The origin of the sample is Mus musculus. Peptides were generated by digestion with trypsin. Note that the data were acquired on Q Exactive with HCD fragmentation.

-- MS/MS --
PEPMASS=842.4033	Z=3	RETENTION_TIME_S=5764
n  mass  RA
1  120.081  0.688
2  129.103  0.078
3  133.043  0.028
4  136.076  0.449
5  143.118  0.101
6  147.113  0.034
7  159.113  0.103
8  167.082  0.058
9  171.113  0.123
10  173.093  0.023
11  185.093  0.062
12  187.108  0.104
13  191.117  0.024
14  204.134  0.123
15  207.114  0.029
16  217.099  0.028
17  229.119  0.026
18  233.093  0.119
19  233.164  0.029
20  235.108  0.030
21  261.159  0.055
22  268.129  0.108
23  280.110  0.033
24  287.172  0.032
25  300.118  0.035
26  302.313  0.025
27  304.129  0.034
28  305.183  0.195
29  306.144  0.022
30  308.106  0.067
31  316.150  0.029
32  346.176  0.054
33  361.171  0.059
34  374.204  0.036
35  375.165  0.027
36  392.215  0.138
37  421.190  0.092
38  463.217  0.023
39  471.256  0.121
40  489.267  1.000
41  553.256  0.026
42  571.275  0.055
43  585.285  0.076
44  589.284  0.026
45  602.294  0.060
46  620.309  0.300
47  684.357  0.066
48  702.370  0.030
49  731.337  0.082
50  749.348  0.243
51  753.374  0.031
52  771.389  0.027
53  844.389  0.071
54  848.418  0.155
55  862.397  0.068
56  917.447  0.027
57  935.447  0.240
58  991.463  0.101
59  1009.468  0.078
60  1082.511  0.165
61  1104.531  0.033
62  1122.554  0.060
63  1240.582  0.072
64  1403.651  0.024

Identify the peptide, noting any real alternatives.
VATDTTLC(+57.02)FLYSAFSVEMPSTGK, probability 99%

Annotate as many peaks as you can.
489.267 y5+, 120.081 immonium F, 136.076 immonium Y, 620.309 y6+, 749.348 y7+, 935.447 y9+, 305.183 y3+, 1082.511 y10+, 848.418 y8+, 392.215 y4+, 171.113 b2+, 204.134 y2+, 471.256 y5-H2O+, 187.108 y2-NH3+, 991.463 b9-H2O+, 143.118 a2+, 421.190 LC(+57.02)F internal, 731.337 y7-H2O+, 129.103 y1-H2O+, 1009.468 b9+, 1240.582 y12+, 844.389 b8-H2O+, 862.397 b8+, 308.106 C(+57.02)F internal, 684.357 b7-H2O+, 185.093 PS internal, 602.294 y6-H2O+, 1122.554 b10+, 167.082 PS-H2O internal, 261.159 FL internal, 571.275 b6-H2O+, 374.204 y4-H2O+, 147.113 y1+, 280.110 C(+57.02)F-CO internal, 1104.531 b10-H2O+, 287.172 y3-H2O+, 702.370 b7+, 235.108 FS internal, 316.150 SVE internal, 233.164 FL-CO internal, 207.114 FS-CO internal, 217.099 FS-H2O internal, 133.043 immonium C(cam), 917.447 y9-H2O+, 229.119 VE internal, 589.284 b6+, 1403.651 y13+, 463.217 FSVE internal, 173.093 AT internal, 306.144 SAF internal

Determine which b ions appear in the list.
b2, b6, b7, b8, b9 and b10.

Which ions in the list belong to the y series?
y1, y2, y3, y4, y5, y6, y7, y8, y9, y10, y12 and y13.

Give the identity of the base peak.
The peak at m/z 489.267 is assigned to y5+, which represents the last 5 residues (PSTGK), charge 1+.